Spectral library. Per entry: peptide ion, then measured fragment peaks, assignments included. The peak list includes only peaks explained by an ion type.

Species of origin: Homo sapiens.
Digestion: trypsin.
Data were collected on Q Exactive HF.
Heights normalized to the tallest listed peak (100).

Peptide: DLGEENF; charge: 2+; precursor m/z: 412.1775
120.081 [77%] (immonium F)
159.077 [10%] (int GE-CO)
166.087 [24%] (y1+)
171.113 [1%] (int LG)
187.072 [19%] (int GE)
201.124 [100%] (a2+)
226.083 [5%] (int EN-H2O)
229.119 [20%] (b2+)
241.082 [5%] (int EE-H2O)
244.093 [3%] (int EN)
259.093 [4%] (int EE)
263.103 [6%] (y2-NH3+)
268.130 [1%] (b3-H2O+)
280.130 [2%] (y2+)
286.140 [10%] (b3+)
298.103 [4%] (int GEE-H2O)
316.115 [6%] (int GEE)
397.173 [3%] (b4-H2O+)
415.183 [3%] (b4+)
P(correct): 0.90

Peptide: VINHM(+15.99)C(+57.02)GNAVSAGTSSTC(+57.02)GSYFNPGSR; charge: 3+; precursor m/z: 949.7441
131.082 [6%] (int SA-CO)
133.043 [3%] (immonium C(cam))
159.076 [10%] (int SA)
175.119 [9%] (y1+)
185.165 [8%] (a2+)
262.151 [4%] (y2+)
305.091 [4%] (int C(+57.02)GS)
317.146 [3%] (int SAGT)
386.169 [4%] (b6++)
398.213 [3%] (y4-H2O+)
399.199 [11%] (y4-NH3+)
416.225 [100%] (y4+)
471.700 [11%] (b8++)
498.708 [3%] (b9-NH3++)
507.218 [38%] (b9++)
530.268 [41%] (y5+)
591.267 [3%] (b11-H2O++)
600.267 [4%] (b11++)
611.299 [7%] (b5+)
677.337 [42%] (y6+)
771.328 [4%] (b6+)
840.399 [23%] (y7+)
878.398 [3%] (b8-CH4SO+)
927.433 [22%] (y8+)
942.391 [13%] (b8+)
984.453 [62%] (y9+)
1013.428 [45%] (b9+)
1048.500 [13%] (b10-CH4SO+)
1084.500 [7%] (a10+)
1095.474 [4%] (b10-NH3+)
1112.499 [36%] (b10+)
1144.485 [50%] (y10+)
1181.522 [6%] (b11-H2O+)
1199.532 [3%] (b11+)
1245.535 [27%] (y11+)
1270.570 [9%] (b12+)
1327.594 [3%] (b13+)
1328.599 [3%] (b13+ isotope)
1332.565 [23%] (y12+)
1411.600 [2%] (b14-NH3+)
1419.596 [20%] (y13+)
1520.639 [4%] (y14+)
1559.663 [3%] (y15-H2O+)
1577.660 [11%] (y15+)
P(correct): 0.98

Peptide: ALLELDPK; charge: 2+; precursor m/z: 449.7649
129.102 [12%] (y1-H2O+)
130.086 [3%] (y1-NH3+)
147.113 [10%] (y1+)
157.134 [56%] (a2+)
185.129 [21%] (b2+)
199.181 [4%] (int LL-CO)
201.124 [1%] (int LD-CO)
215.139 [10%] (int LE-CO)
225.124 [2%] (int LE-H2O)
226.155 [14%] (y2-H2O+)
227.139 [1%] (y2-NH3+)
227.175 [2%] (int LL)
229.119 [1%] (int LD)
243.134 [17%] (int LE)
244.166 [100%] (y2+)
298.213 [3%] (b3+)
340.151 [3%] (int ELD-H2O)
356.218 [3%] (int LLE)
358.160 [2%] (int ELD)
359.192 [3%] (y3+)
471.245 [5%] (int LELD)
472.278 [6%] (y4+)
583.308 [1%] (y5-H2O+)
601.319 [10%] (y5+)
714.403 [19%] (y6+)
P(correct): 0.99

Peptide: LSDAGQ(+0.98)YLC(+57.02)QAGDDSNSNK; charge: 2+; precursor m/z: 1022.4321
129.102 [34%] (y1-H2O+)
136.076 [10%] (immonium Y)
147.113 [10%] (y1+)
173.129 [10%] (a2+)
187.071 [22%] (int DA)
201.124 [9%] (b2+)
244.092 [14%] (int DAG)
257.124 [14%] (int QAG)
258.108 [32%] (int AGQ(+0.98))
261.156 [25%] (y2+)
274.105 [9%] (int SDA)
277.155 [8%] (int YL)
289.096 [14%] (int C(+57.02)Q)
298.140 [48%] (b3-H2O+)
316.151 [52%] (b3+)
331.124 [11%] (int SDAG)
348.188 [40%] (y3+)
350.135 [12%] (int GQ(+0.98)Y)
360.133 [8%] (int C(+57.02)QA)
373.135 [10%] (int DAGQ(+0.98))
387.187 [12%] (b4+)
462.232 [24%] (y4+)
463.218 [9%] (int GQ(+0.98)YL)
532.238 [12%] (y5-NH3+)
549.263 [61%] (y5+)
555.242 [13%] (b6-H2O+)
573.253 [10%] (b6+)
647.270 [10%] (y6-NH3+)
664.289 [63%] (y6+)
718.305 [24%] (b7-H2O+)
736.317 [13%] (b7+)
779.319 [10%] (y7+)
836.336 [100%] (y8+)
890.349 [11%] (y9-NH3+)
907.370 [72%] (y9+)
1018.405 [51%] (y10-NH3+)
1035.432 [14%] (y10+)
1178.438 [27%] (y11-NH3+)
1195.463 [68%] (y11+)
1291.514 [8%] (y12-NH3+)
1308.547 [70%] (y12+)
1471.612 [38%] (y13+)
1657.680 [12%] (y15+)
P(correct): 0.98